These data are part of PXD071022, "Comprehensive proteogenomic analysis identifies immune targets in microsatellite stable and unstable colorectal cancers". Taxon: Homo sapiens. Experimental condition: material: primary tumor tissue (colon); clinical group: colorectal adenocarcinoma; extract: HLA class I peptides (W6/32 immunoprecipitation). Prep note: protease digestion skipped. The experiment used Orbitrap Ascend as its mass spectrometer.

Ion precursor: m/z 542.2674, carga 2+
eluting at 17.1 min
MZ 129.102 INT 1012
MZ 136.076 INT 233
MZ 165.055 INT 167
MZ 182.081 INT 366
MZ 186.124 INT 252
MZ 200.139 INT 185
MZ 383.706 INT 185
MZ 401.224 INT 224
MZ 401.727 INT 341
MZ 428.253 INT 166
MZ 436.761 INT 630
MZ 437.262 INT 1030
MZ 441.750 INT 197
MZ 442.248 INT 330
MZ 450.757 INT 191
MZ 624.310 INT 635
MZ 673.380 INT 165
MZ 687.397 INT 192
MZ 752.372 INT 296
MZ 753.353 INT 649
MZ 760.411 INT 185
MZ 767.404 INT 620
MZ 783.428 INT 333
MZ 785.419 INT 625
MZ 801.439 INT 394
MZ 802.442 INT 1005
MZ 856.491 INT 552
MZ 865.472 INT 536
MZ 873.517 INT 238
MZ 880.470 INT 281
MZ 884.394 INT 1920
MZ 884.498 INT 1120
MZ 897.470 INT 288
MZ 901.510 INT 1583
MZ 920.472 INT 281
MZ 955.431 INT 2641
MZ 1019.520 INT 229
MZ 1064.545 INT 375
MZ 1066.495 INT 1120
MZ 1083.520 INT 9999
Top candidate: KAMESQRAY (high, 99%)
Calculated monoisotopic mass: 1082.5179 Da; Mass error: +2.2 ppm; Bond coverage: 5 of 8; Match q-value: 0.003
Peaks accounted for: {"immonium Y": 136.076, "y1": 182.081, "b2": 200.139, "y5": 624.310, "y6": 753.353, "y7": 884.394, "y8": 955.431, "parent": 1083.520}